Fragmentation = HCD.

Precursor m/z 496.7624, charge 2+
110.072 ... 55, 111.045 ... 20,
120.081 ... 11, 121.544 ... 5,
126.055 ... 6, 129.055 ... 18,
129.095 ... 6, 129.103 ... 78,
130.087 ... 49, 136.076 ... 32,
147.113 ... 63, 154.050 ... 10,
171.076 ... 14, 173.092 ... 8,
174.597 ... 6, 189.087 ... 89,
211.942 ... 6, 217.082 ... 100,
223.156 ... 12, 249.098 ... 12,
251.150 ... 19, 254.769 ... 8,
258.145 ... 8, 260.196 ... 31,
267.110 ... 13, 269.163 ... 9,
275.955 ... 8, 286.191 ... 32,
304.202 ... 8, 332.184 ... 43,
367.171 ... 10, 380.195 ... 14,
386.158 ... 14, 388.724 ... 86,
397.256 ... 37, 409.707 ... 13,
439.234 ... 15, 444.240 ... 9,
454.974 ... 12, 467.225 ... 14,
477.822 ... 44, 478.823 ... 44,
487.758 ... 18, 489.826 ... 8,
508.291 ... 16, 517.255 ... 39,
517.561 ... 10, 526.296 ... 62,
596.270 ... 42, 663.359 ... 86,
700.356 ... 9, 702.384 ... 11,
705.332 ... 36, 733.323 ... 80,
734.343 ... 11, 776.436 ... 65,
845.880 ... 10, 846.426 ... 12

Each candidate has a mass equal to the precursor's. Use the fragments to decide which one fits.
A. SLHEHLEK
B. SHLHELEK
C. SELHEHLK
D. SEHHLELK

C = SELHEHLK. A count of matched b and y ions gives 4 for A, 2 for B, 14 for C and 8 for D.

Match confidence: near certain, 99%
Assigned peaks: 110.072 immonium H, 129.103 y1-H2O, 130.087 y1-NH3, 147.113 y1, 189.087 a2, 217.082 b2, 223.156 LH-CO internal, 249.098 HE-H2O internal, 251.150 LH internal, 260.196 y2, 267.110 HE internal, 332.184 y5^2, 367.171 b6^2, 380.195 ELH internal, 388.724 y6^2, 397.256 y3, 444.240 y7-H2O^2, 467.225 b4, 487.758 precursor-H2O^2, 508.291 y4-H2O, 517.255 LHEH internal, 526.296 y4, 596.270 b5, 663.359 y5, 705.332 a6, 733.323 b6, 776.436 y6, 846.426 b7